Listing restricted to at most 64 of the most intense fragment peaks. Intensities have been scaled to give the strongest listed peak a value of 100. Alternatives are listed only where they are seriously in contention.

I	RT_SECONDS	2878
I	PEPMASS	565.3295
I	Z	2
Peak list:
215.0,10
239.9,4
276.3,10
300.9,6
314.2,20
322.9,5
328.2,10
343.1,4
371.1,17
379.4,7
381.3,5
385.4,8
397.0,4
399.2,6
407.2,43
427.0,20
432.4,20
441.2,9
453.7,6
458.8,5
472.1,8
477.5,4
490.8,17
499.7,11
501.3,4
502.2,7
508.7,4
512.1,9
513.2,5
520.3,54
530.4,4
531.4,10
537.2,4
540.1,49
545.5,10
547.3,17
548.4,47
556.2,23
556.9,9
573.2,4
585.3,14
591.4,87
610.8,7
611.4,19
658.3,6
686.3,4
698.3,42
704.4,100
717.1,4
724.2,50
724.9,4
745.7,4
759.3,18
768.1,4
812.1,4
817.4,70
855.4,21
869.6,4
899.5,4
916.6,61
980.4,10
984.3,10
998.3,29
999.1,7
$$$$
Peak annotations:
m/z 432.4: y4
m/z 658.3: y6 +LI
m/z 759.3: y7 +T
m/z 371.1: b4
m/z 472.1: b5 +T
m/z 585.3: b6 +L
m/z 698.3: b7 +I
m/z 899.5: b9 +NS
m/z 998.3: b10 +V
m/z 980.4: b10-18
m/z 343.1: a4
m/z 556.2: precursor-18^2
m/z 999.1: b10 M+1
Sequence: AEAVTLINSVL
How sure: moderate

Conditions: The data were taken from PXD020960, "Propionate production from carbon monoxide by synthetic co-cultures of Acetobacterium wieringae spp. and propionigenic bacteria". Species in the dataset: Acetobacterium wieringae and Anaerotignum neopropionicum DSM 3847. The study asks how a synthetic co-culture of the carboxydotrophic acetogen Acetobacterium wieringae strain JM and the propionigenic Anaerotignum neopropionicum converts carbon monoxide into propionate. Co-cultures grown on CO with acetate were sampled for proteomics at the acetogenic phase (day 4) and at later propionigenic phases (days 11 and 15); gel lanes were cut into slices and measured separately. Cell pellets lysed in SDS buffer with sonication; 60 µg protein run shortly on SDS-PAGE, lane cut into four slices, reduced, alkylated, in-gel trypsin digested, C18 cleanup; nanoLC C18 reversed phase, LTQ-Orbitrap XL positive mode, data-dependent CID MS/MS, label-free quantitation. Sample details: strain: Acetobacterium wieringae strain JM + Anaerotignum neopropionicum DSM 3847; material: cell pellet; treatment: carbon monoxide with 20 mM acetate; medium: basal medium with 1 mM formate, 0.1 g/L yeast extract, 20 mM acetate, CO/N2/CO2 (50:30:20) headspace; time: day 15; extract: SDS lysate, in-gel trypsin digest; fraction: gel slice 1. The proteins were cleaved with trypsin. How were the ions fragmented? By CID. Fragments were measured at unit resolution, so match them within 0.5 m/z.